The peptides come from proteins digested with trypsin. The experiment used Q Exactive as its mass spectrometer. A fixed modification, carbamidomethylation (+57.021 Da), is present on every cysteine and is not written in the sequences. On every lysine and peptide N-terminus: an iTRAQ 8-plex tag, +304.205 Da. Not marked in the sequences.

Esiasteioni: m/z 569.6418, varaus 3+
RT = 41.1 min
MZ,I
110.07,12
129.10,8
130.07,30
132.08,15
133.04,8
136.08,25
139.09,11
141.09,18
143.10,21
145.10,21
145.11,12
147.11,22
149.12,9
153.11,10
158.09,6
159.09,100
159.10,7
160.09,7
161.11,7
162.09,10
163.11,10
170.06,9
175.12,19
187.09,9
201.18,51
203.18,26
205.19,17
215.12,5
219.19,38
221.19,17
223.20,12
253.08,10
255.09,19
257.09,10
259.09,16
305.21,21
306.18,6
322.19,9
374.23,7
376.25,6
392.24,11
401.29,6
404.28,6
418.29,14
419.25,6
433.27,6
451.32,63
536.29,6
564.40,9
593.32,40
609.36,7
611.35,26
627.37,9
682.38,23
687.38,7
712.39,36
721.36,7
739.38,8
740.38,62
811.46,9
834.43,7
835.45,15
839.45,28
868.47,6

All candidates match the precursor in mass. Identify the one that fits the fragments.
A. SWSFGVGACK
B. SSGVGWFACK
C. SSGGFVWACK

Option C, SSGGFVWACK. b and y ions matched: 5 for A, 6 for B and 10 for C.

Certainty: very high
Matched peaks: 133.04 = imm C(cam), 159.09 = imm W, 305.21 = whole tag, 306.18 = y2^2, 392.24 = b1, 451.32 = y1, 536.29 = b3, 593.32 = b4, 611.35 = y2, 682.38 = y3, 712.39 = a5, 740.38 = b5, 811.46 = a6, 839.45 = b6, 868.47 = y4